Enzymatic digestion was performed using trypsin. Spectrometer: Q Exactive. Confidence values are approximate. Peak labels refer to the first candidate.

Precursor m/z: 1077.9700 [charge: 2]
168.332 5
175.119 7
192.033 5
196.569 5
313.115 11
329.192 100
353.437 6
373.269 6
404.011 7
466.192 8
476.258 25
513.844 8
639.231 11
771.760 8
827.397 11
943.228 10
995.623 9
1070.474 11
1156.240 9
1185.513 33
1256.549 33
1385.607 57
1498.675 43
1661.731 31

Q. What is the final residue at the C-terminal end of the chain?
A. R, arginine.

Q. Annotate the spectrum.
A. 175.119 y_1 +R, 329.192 y_3 +PG, 476.258 y_4 +F, 827.397 y_7 +STY, 1070.474 y_9 +EN, 1185.513 y_10 +D, 1256.549 y_11 +A, 1385.607 y_12 +E, 1498.675 y_13 +I, 1661.731 y_14 +Y, 313.115 b_4-H2O, 639.231 b_6-H2O, 466.192 internal NSTY

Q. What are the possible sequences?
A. DGTGYYIEADENSTYFPGR 0.99

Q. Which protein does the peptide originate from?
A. Phenylalanine--tRNA ligase beta subunit (fars-3, Q19713), residues 530 to 548.

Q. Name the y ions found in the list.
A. y1, y3, y4, y7, y9, y10, y11, y12, y13 and y14.

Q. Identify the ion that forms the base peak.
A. The peak at m/z 329.192 is y_3: the last 3 residues (PGR), charge 1+.

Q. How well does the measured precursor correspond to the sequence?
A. The deviation from the calculated m/z of 1077.9662 is +3.6 ppm.